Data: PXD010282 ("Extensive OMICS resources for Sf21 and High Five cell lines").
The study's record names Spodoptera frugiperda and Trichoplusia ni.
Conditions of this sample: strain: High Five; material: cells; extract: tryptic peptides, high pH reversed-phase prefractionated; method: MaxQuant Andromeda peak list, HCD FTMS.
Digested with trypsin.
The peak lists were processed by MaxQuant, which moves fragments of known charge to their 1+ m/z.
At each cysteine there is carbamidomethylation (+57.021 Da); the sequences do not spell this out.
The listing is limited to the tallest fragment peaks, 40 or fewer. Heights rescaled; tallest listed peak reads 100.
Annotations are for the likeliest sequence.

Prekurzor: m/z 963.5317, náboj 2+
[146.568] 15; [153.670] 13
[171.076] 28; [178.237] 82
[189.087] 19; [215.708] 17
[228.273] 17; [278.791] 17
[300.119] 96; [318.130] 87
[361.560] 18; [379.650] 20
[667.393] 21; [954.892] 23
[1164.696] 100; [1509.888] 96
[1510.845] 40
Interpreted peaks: [(1164.696, "y11"), (1509.888, "y14"), (189.087, "b2"), (318.130, "b3"), (171.076, "b2-18"), (300.119, "b3-18")]
Likeliest peptide: TSEVPTFPVDAQILAPLK
Reliability: 60%
Measured neutral mass: 1925.049 Da